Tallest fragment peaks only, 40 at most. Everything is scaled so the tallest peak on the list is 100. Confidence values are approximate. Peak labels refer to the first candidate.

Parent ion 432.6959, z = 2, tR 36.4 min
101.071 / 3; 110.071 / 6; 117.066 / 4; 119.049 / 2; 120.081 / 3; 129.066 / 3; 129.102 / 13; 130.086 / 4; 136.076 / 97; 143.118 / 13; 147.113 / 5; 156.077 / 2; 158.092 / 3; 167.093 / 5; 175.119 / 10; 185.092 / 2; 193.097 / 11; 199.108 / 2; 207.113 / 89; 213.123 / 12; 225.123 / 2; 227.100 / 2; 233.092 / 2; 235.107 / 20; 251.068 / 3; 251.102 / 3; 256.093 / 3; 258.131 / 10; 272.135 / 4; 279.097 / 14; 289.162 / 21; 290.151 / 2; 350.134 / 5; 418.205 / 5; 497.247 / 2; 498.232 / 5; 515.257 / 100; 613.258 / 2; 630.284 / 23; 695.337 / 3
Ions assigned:
- immonium Y, 136.08
- y1-NH3, 158.09
- y1, 175.12
- a2, 207.11
- b2, 235.11
- internal YD-CO, 251.10
- y4++, 258.13
- y2-NH3, 272.14
- internal YD, 279.10
- y2, 289.16
- b3, 350.13
- y3, 418.21
- y4-H2O, 497.25
- y4-NH3, 498.23
- y4, 515.26
- y5-NH3, 613.26
- y5, 630.28
Interpretation: AYDPENR
Certainty: very high
Molecular formula: C36H53N11O14
Precursor mass error: -0.1 ppm
Bond coverage: 5 of 6
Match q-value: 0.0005
Measured neutral mass: 863.377 Da
Stretches of unproven order: A1-Y2

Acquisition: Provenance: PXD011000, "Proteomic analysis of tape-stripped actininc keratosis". Derived from Homo sapiens. Sample conditions: material: skin stratum corneum (tape strip); clinical group: actinic keratosis lesion. Protease: trypsin. The measurements used Q Exactive as the mass spectrometer and HCD for fragmentation.